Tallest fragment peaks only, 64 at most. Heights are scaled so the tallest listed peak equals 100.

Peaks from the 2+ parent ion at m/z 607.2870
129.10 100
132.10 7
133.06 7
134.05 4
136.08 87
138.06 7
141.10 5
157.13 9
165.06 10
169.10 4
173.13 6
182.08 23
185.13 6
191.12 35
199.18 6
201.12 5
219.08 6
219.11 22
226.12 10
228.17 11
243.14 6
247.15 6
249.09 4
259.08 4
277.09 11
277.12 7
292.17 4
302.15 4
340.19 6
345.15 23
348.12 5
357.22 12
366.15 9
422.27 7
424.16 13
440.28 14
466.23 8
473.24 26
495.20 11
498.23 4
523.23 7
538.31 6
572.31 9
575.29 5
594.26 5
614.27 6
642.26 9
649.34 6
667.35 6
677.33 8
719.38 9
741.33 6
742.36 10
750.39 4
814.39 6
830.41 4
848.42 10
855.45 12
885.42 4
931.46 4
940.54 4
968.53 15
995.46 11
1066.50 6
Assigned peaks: y1 182.08 | y2 345.15 | y3 473.24 | y4 572.31 | y5 719.38 | y6 848.42 | y7 995.46 | y7++ 498.23 | y8 1066.50 | b2 219.11 | b3 366.15 | b4 495.20 | b5 642.26 | b6 741.33 | y6-H2O 830.41 | y7-CH4SO 931.46 | y7-CH4SO++ 466.23 | b3-CH4SO 302.15 | b6-CH4SO 677.33 | a2 191.12 | a5 614.27 | prec-CH4SO++ 575.29 | int AM(ox) 219.08 | int VK 228.17 | int FV 247.15 | int M(ox)E-CO 249.09 | int M(ox)E-H2O 259.08 | int M(ox)E 277.09 | int EF 277.12 | int KY 292.17 | int AM(ox)E 348.12 | int M(ox)EF 424.16 | int M(ox)EFV 523.23 | int FVKY 538.31 | immonium Y 136.08
Peptide: FAM(ox)EFVKYY [firm, 99%]
Modified residues: oxidation on M3
Formula: C60H80N10O15S
Error: +5.7 ppm
Explained intensity: 58%
Backbone bonds with an ion: 8 of 8

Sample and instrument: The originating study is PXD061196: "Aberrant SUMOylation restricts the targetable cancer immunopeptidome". Species of origin: Homo sapiens. Sample conditions: strain: Karpas-1106P; material: cells (cell line); health: primary mediastinal large B-cell lymphoma; extract: HLA class-I bound peptides (W6/32 immunopurification). The peptides were not produced by a protease digestion step. The peptide ions were fragmented by HCD; the mass spectrometer was Q Exactive.